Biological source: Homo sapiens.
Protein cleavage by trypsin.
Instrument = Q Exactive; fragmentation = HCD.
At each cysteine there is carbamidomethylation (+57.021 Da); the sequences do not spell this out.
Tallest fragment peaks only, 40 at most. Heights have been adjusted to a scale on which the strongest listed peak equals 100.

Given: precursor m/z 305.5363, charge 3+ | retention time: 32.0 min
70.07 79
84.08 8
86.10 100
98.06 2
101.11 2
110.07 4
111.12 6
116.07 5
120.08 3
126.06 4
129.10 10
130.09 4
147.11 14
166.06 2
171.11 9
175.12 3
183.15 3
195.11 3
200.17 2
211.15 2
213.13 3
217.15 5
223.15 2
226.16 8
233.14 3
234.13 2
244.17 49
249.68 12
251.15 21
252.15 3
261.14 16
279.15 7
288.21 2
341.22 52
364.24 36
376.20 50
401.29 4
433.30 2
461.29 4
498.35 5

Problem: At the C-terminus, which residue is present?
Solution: K, lysine.

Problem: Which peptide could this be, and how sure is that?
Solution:
1) IHIPLPPK [very high]

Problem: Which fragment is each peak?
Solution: 147.11 [y1] | 244.17 [y2] | 341.22 [y3] | 171.11 [y3^2] | 251.15 [b2] | 364.24 [b3] | 461.29 [b4] | 129.10 [y1-H2O] | 130.09 [y1-NH3] | 226.16 [y2-H2O] | 233.14 [b2-H2O] | 223.15 [a2] | 433.30 [a4] | 183.15 [internal IP-CO] | 195.11 [internal PP] | 211.15 [internal IP] | 70.07 [immonium P] | 84.08 [immonium K-NH3] | 86.10 [immonium L/I] | 101.11 [immonium K] | 110.07 [immonium H]

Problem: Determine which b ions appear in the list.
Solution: b2, b3 and b4.